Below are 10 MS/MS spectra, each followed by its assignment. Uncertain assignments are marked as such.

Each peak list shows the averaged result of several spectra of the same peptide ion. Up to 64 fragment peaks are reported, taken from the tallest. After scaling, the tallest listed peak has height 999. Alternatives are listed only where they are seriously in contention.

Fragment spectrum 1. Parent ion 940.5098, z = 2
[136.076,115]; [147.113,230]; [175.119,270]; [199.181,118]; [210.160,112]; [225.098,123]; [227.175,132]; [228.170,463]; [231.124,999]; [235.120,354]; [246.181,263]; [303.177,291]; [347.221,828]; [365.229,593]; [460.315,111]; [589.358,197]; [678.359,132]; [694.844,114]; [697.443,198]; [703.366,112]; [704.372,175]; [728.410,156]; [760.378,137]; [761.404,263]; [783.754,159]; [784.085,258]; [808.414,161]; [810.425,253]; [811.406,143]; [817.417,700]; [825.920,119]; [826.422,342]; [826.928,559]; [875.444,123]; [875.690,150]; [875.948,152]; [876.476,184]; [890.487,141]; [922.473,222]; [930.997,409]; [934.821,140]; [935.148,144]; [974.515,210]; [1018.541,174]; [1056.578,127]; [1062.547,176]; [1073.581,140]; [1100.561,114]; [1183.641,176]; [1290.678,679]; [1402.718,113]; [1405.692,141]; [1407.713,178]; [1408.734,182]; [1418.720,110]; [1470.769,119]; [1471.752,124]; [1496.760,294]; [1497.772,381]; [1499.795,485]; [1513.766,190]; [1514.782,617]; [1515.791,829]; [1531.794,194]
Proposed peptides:
1. VKHPSEI[+15.9949]VNVGDEITVK [very strong]
Chemical formula: C82H138N22O28 | Protein match: Small ribosomal subunit protein bS1 (rpsA, P0AG67)
Annotation: {"y1": 147.113, "y2": 246.181, "y4": 460.315, "y5": 589.358, "y6": 704.372, "y7": 761.404, "y9": 974.515, "y10": 1073.581, "y13": 1418.720, "y14": 1515.791, "y15(2+)": 826.928, "b2": 228.170, "b3": 365.229, "b6": 678.359, "y14-18": 1497.772, "b2-18": 210.160}

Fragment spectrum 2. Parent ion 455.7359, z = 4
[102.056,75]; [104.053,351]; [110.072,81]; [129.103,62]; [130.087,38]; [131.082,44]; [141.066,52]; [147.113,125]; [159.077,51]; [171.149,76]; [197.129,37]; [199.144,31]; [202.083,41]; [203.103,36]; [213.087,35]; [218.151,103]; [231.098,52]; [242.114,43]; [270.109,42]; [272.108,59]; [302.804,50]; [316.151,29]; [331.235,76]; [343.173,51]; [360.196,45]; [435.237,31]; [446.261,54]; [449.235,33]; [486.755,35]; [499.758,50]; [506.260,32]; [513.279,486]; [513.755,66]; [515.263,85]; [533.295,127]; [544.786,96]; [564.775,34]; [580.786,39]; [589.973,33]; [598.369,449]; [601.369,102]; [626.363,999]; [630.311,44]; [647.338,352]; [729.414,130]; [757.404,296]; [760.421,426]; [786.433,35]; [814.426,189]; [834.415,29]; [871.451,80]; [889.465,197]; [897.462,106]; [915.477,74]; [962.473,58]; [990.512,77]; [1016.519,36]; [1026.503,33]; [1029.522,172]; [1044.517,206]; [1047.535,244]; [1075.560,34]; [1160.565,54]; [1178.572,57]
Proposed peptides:
1. RGELGIM[+15.9949]GTELNSDLAK [very strong]
Chemical formula: C75H130N22O28S
Annotation: {"y1": 147.113, "y2": 218.151, "y3": 331.235, "y4": 446.261, "y5": 533.295, "y6": 647.338, "y7": 760.421, "y8": 889.465, "y9": 990.512, "y10": 1047.535, "b3": 343.173, "b5": 513.279, "b6": 626.363, "y1-18": 129.103, "y1-17": 130.087, "y6-17": 630.311, "y8-18": 871.451, "y9-18(2+)": 486.755, "y10-18": 1029.522, "a6": 598.369, "internal-GT-28": 131.082, "internal-GT-18": 141.066, "internal-GT": 159.077, "internal-NS": 202.083, "internal-TE-28": 203.103, "internal-TE-18": 213.087, "internal-TE": 231.098, "internal-SDL": 316.151, "imm. E": 102.056, "imm. M": 104.053}

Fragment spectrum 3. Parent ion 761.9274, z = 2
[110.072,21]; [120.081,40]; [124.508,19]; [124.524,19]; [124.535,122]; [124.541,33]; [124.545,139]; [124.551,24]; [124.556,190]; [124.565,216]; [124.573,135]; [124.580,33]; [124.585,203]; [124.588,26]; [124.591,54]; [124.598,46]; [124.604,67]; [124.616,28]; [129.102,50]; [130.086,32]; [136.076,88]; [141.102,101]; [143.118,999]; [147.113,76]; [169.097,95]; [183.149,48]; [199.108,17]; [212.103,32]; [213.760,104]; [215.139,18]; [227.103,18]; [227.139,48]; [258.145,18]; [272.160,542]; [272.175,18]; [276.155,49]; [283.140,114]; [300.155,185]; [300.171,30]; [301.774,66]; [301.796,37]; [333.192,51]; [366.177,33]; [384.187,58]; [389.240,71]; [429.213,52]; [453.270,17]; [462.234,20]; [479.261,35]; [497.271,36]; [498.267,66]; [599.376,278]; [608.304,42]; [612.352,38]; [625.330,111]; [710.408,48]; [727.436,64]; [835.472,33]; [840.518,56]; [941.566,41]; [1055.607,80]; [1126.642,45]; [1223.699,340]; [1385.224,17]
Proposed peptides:
1. LE[+57.0215]PANTLQPILEK [weak]
2. [+57.0215]-LEPANTLQPILEK [weak]
Too few site-determining ions to place the modification firmly.
Protein match: Bifunctional protein TrpGD (trpGD, P00904)
Annotation (best match): {"y1": 147.113, "y2": 276.155, "y3": 389.240, "y5": 599.376, "y6": 727.436, "y7": 840.518, "y8": 941.566, "y9": 1055.607, "y10": 1126.642, "y11": 1223.699, "y11(2+)": 612.352, "b2": 300.155, "y1-18": 129.102, "y1-17": 130.086, "y2-18": 258.145, "y6-17": 710.408, "a2": 272.160, "internal-PAN": 283.140, "internal-PANT": 384.187, "internal-PILE": 453.270, "internal-PANTL": 497.271, "internal-PANTLQ": 625.330}

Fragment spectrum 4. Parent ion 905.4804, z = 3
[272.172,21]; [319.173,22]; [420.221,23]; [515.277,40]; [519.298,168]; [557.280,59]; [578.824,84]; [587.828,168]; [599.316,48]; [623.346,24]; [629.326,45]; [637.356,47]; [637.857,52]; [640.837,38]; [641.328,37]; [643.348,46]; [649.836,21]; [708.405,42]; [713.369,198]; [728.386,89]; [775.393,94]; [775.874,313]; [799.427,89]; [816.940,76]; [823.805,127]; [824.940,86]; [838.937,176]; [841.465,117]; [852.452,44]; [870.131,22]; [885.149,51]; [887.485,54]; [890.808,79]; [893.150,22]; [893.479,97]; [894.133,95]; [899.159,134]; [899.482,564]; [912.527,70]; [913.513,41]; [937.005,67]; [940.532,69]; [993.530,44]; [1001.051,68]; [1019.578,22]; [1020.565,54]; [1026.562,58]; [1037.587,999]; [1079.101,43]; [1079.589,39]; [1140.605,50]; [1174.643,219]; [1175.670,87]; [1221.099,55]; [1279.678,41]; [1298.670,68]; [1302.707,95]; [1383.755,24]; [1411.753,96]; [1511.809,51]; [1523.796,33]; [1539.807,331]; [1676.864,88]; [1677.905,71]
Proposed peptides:
1. RNMINVALNNGTLQ[+0.9840]HPVKGVHTGSR [very strong]
Chemical formula: C114H192N40O35S | Protein match: Small ribosomal subunit protein uS5 (rpsE, P0A7W1)
Annotation: {"y3": 319.173, "y4": 420.221, "y5": 557.280, "y7": 713.369, "y8": 841.465, "y9": 940.532, "y10": 1037.587, "y10(2+)": 519.298, "y11": 1174.643, "y11(2+)": 587.828, "y24(2+)": 1279.678, "b4": 515.277, "b5": 629.326, "b6": 728.386, "b7": 799.427, "b9": 1026.562, "b10": 1140.605, "b11(2+)": 599.316, "b12": 1298.670, "b12(2+)": 649.836, "b13": 1411.753, "b20(2+)": 1079.589, "y10-18": 1019.578, "y10-17": 1020.565, "y11-18(2+)": 578.824, "y12-18(2+)": 643.348, "b12-18(2+)": 640.837, "b12-17(2+)": 641.328, "a13": 1383.755, "p-18(3+)": 899.482}

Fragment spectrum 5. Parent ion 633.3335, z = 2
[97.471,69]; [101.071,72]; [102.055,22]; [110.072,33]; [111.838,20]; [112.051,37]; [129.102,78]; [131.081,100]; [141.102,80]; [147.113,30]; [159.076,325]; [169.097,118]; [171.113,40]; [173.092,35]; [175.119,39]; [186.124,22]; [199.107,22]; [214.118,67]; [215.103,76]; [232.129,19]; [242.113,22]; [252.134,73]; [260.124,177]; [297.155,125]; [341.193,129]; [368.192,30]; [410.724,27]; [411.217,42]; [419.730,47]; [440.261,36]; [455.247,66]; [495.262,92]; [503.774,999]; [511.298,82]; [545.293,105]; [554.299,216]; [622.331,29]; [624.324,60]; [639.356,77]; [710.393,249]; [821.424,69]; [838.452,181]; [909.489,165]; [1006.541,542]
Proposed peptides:
1. SATPAQAQAVH[+57.0215]K [very strong]
Chemical formula: C53H88N18O18 | Protein match: Triosephosphate isomerase (tpiA, P0A858)
Annotation: {"y1": 147.113, "y2": 341.193, "y3": 440.261, "y4": 511.298, "y5": 639.356, "y6": 710.393, "y7": 838.452, "y7(2+)": 419.730, "y8": 909.489, "y8(2+)": 455.247, "y9": 1006.541, "y9(2+)": 503.774, "y10(2+)": 554.299, "b2": 159.076, "b3": 260.124, "y1-18": 129.102, "y5-17": 622.331, "y7-17": 821.424, "y7-17(2+)": 411.217, "y9-17(2+)": 495.262, "y10-18(2+)": 545.293, "b3-18": 242.113, "a2": 131.081, "a3": 232.129, "p-18(2+)": 624.324, "internal-PA-28": 141.102, "internal-PA": 169.097, "internal-AV": 171.113, "internal-AT": 173.092, "internal-TP": 199.107, "internal-PAQ": 297.155, "internal-PAQA": 368.192, "imm. Q": 101.071, "imm. H": 110.072}

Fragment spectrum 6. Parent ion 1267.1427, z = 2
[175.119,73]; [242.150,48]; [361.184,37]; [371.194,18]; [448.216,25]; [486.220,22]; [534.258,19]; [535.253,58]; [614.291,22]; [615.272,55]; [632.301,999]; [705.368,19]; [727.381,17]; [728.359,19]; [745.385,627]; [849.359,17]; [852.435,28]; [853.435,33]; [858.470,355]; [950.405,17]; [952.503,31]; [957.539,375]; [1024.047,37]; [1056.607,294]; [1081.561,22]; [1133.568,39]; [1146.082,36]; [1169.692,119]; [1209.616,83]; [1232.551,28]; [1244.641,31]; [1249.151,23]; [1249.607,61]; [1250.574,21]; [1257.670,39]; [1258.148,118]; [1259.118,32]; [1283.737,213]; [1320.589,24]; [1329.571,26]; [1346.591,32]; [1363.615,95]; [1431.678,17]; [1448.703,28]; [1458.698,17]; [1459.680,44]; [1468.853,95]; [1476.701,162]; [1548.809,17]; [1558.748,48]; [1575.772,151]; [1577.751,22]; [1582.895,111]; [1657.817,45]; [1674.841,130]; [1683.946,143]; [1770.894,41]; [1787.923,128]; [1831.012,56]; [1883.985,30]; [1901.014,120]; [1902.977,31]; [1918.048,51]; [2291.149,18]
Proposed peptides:
1. LQEDESFTNK[+58.0055]NIVVILPSSGER [very strong]
Chemical formula: C109H177N29O40 | Protein match: Cysteine synthase A (cysK, P0ABK5)
Annotation: {"y1": 175.119, "y3": 361.184, "y4": 448.216, "y5": 535.253, "y6": 632.301, "y7": 745.385, "y8": 858.470, "y9": 957.539, "y10": 1056.607, "y11": 1169.692, "y12": 1283.737, "b2": 242.150, "b3": 371.194, "b4": 486.220, "b7": 849.359, "b8": 950.405, "y6-18": 614.291, "y7-18": 727.381, "y7-17": 728.359, "y17-18": 1901.014, "b10-18": 1232.551, "b11-18": 1346.591, "b12-18": 1459.680, "b13-18": 1558.748, "b14-18": 1657.817, "b15-18": 1770.894, "b16-18": 1883.985, "p-18(2+)": 1258.148}

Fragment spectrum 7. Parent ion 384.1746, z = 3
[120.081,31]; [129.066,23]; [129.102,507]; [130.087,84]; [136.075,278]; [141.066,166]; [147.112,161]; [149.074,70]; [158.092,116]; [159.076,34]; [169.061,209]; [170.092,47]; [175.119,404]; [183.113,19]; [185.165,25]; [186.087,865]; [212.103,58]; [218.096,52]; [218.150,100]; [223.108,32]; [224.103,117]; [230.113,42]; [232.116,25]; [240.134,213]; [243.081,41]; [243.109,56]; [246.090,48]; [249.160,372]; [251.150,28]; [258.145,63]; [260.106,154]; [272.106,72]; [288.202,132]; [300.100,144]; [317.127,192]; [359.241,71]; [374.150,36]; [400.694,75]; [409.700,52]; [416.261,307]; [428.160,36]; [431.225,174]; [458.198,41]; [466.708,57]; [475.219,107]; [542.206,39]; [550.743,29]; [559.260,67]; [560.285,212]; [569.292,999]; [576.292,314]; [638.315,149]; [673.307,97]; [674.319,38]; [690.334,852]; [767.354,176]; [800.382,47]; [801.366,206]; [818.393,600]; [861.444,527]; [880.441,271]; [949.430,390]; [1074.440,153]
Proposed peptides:
1. ANM[+15.9949]QNC[+57.0215]GALR [very strong]
Chemical formula: C43H75N17O16S2 | Protein match: 4-alpha-glucanotransferase (malQ, P15977)
Annotation: {"y1": 175.119, "y2": 288.202, "y3": 359.241, "y4": 416.261, "y5": 576.292, "y6": 690.334, "y7": 818.393, "y7(2+)": 409.700, "b2": 186.087, "y5-17": 559.260, "y6-17": 673.307, "y7-17": 801.366, "b2-17": 169.061, "a2": 158.092, "y6-17 iso1": 674.319}

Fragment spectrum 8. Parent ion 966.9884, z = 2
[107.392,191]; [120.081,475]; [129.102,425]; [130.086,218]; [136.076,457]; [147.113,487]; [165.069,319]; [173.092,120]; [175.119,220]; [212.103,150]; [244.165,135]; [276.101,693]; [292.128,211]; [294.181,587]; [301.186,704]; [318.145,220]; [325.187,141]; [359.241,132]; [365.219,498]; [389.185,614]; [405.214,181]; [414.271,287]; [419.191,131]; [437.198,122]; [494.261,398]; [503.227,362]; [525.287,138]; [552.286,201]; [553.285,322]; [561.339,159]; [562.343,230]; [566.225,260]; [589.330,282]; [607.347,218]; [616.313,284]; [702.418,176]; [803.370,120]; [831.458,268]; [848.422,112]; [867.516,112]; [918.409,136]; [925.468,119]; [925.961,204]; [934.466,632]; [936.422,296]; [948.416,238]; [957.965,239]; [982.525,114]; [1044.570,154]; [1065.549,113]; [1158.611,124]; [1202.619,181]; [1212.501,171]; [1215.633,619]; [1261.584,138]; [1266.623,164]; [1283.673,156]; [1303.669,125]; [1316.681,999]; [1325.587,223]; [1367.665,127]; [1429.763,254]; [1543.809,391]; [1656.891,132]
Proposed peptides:
1. M[+15.9949]QLN[+0.9840]ITGNNVEITEALR [strong]
2. M[+15.9949]Q[+0.9840]LNITGNNVEITEALR [very weak]
Too few site-determining ions to place the modification firmly.
Chemical formula: C80H137N23O30S | Protein match: Ribosome hibernation promoting factor (hpf, P0AFX0)
Annotation (best match): {"y1": 175.119, "y3": 359.241, "y5": 589.330, "y6": 702.418, "y7": 831.458, "y9": 1044.570, "y10": 1158.611, "y11": 1215.633, "y12": 1316.681, "y13": 1429.763, "b2": 276.101, "b3": 389.185, "b2-64": 212.103, "b3-64": 325.187}

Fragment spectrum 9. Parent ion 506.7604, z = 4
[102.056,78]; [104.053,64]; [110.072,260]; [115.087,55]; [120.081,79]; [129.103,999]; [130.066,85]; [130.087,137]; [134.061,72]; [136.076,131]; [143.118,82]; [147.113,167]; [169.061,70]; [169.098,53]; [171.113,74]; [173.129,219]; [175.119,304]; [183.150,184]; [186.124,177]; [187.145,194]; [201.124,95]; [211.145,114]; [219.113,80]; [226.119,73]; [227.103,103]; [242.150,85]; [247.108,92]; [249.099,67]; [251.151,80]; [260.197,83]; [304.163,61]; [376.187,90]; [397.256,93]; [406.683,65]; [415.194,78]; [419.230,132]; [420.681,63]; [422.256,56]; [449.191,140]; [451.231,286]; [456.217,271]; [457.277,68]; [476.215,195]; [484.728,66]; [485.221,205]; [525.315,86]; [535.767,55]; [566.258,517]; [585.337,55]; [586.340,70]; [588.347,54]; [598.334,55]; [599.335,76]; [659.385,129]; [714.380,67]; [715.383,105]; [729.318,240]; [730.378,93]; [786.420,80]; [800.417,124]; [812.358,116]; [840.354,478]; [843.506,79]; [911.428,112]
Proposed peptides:
1. GKNDNKPLSPE[+31.9898]TWQHLK [strong]
Chemical formula: C88H138N26O29 | Protein match: Phosphoenolpyruvate carboxykinase (ATP) (pckA, P22259)
Annotation: {"y1": 147.113, "y2": 260.197, "y3": 397.256, "y4": 525.315, "y8(2+)": 535.767, "b2": 186.124, "b4": 415.194, "y1-18": 129.103, "y1-17": 130.087, "b2-17": 169.098, "imm. H": 110.072}

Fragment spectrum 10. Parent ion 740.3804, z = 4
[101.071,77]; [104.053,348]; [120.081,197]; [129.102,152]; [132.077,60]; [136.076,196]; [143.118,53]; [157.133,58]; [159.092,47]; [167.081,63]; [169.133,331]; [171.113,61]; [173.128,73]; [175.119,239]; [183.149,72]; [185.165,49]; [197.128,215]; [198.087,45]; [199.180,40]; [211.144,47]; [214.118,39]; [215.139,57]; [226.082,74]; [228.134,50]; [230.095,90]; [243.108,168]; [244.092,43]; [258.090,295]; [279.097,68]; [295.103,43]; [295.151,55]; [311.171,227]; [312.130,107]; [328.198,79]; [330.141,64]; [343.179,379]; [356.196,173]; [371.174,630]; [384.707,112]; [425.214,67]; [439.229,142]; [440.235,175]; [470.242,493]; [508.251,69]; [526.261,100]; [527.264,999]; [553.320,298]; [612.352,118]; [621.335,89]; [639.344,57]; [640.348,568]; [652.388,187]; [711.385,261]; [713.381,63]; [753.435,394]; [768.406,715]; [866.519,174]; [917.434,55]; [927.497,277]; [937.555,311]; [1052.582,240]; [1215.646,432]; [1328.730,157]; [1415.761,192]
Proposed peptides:
1. MC[+57.0215]GIVGIAGVM[+15.9949]PVNQSIYDALTVLQHR [weak]
2. M[+15.9949]C[+57.0215]GIVGIAGVMPVNQSIYDALTVLQHR [very weak]
Too few site-determining ions to place the modification firmly.
Protein match: Amidophosphoribosyltransferase (purF, P0AG16)
Annotation (best match): {"y1": 175.119, "y3": 440.235, "y4": 553.320, "y5": 652.388, "y6": 753.435, "y7": 866.519, "y8": 937.555, "y9": 1052.582, "y10": 1215.646, "y11": 1328.730, "y12": 1415.761, "y16(2+)": 927.497, "y2-17": 295.151, "internal-AGV": 228.134, "internal-PVN": 311.171, "internal-NQS-18": 312.130, "internal-NQS": 330.141, "internal-PVNQ": 439.229, "internal-PVNQS": 526.261, "internal-PVNQSI": 639.344, "imm. Q": 101.071, "imm. M": 104.053, "imm. Y": 136.076}

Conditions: Source organism: Escherichia coli. MS2 fragmentation method: HCD.